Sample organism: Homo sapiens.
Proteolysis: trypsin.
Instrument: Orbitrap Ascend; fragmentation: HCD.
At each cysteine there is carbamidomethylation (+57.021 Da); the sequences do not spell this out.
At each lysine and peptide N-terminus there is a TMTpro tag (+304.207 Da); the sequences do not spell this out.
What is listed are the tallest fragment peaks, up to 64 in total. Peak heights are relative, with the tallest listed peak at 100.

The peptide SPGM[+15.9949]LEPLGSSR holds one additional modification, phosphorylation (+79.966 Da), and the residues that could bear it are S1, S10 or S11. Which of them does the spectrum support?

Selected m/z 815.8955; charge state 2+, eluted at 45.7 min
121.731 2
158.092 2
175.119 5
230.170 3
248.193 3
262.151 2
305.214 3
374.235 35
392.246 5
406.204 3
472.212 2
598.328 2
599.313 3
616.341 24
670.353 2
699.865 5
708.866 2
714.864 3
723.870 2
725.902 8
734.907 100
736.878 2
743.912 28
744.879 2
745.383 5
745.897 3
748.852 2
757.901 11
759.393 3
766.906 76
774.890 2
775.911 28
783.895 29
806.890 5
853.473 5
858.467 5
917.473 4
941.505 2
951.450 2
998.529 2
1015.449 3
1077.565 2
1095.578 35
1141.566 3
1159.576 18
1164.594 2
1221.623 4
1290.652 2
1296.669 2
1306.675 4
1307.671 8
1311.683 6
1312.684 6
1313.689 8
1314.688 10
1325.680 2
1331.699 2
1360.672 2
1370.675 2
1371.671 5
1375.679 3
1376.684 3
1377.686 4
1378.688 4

S1 accounts for y6 at 616.341, y7 at 745.383 and y11 at 1159.576, which S10 cannot do. y6 at 616.341, y7 at 745.383 and y11 at 1159.576: consistent with S1, not with S11. Localized to S1: S[+79.9663]PGM[+15.9949]LEPLGSSR.

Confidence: confident, 99%
What each peak is: precursor-H3PO4²⁺ 766.906, y11-CH4SO 1095.578, precursor-CH4SO²⁺ 783.895, y6 616.341, y11 1159.576, y1 175.119, y7 745.383, precursor-H2O²⁺ 806.890, y8 858.467, b6-H3PO4 917.473, b6 1015.449, y6-NH3 599.313, y11-H2O 1141.566, y4 406.204, cleaved tag 305.214, b1 472.212, y9-CH4SO 941.505, y10-CH4SO 998.529, b6-CH4SO 951.450, y1-NH3 158.092, y6-H2O 598.328, y2 262.151